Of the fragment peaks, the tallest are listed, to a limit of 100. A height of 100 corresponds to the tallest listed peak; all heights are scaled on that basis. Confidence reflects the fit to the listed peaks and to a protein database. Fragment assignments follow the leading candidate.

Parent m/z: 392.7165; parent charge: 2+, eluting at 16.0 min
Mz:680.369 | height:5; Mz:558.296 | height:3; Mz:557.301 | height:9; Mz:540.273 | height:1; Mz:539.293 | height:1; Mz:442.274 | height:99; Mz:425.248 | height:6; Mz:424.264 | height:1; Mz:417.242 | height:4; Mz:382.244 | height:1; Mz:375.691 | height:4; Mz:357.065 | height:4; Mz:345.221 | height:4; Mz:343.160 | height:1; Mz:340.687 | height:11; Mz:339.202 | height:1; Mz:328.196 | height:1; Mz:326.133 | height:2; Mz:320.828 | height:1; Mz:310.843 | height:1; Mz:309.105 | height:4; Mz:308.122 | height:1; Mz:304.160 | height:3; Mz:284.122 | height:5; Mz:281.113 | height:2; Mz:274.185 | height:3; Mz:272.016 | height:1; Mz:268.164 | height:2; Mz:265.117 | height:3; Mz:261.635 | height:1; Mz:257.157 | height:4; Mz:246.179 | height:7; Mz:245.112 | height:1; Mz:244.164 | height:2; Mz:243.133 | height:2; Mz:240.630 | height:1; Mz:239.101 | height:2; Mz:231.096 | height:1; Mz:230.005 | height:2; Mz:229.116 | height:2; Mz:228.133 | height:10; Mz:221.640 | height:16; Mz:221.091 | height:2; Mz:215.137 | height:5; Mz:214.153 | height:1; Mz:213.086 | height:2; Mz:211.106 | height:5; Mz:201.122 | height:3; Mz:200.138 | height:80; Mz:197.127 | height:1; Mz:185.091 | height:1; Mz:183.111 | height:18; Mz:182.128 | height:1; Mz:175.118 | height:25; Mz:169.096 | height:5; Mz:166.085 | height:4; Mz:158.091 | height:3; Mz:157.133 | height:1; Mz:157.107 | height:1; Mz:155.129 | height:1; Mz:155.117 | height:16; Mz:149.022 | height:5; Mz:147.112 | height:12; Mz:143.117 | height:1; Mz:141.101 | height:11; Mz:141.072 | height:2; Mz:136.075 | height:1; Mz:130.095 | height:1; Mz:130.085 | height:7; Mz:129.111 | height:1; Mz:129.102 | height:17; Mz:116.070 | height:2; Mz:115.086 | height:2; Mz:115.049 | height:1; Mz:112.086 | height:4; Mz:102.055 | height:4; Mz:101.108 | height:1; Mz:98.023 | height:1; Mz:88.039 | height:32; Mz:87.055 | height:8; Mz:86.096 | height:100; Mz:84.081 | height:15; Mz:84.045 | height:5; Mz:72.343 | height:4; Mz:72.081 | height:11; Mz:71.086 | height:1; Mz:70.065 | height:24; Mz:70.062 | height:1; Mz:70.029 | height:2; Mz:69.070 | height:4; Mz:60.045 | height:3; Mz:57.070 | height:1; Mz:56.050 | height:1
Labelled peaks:
- y1, 175.118
- y2, 274.185
- y3, 345.221
- y4, 442.274
- y4(2+), 221.640
- y5, 557.301
- b2, 228.133
- b3, 343.160
- y1-18, 157.107
- y1-17, 158.091
- y2-17, 257.157
- y3-17, 328.196
- y4-18, 424.264
- y4-17, 425.248
- y5-18, 539.293
- y5-17, 540.273
- b2-17, 211.106
- b3-17, 326.133
- a1, 87.055
- a2, 200.138
- internal PA-28, 141.101
- internal PA, 169.096
- internal DP-28, 185.091
- internal ID-28, 201.122
- internal DP, 213.086
- internal ID, 229.116
- internal PAV, 268.164
- internal DPA, 284.122
- immonium P, 70.065
- immonium V, 72.081
- immonium L/I, 86.096
- immonium D, 88.039
- immonium R-17, 112.086
- immonium R, 129.111
Sequence: NIDPAVR - very high, 98%
PTMs: none
Theoretical neutral mass: 783.4239 Da
Protein match: Glutamyl-tRNA reductase (hemA, A0A0K2GC53)
Position in protein: 285-291
Precursor neutral mass: 783.418 Da

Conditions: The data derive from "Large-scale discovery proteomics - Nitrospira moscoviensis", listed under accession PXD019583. The sample derives from Nitrospira moscoviensis. Conditions of this sample: run type: fraction series; strain: M-1; genome: NZ_CP011801.1; material: cells; medium: NOB mineral salts medium with nitrite; setting: membrane bioreactor, steady state; extract: soluble protein fraction, high pH reversed-phase fractionated; fraction: high pH fraction 1. Digested with trypsin. The instrument was Q Exactive.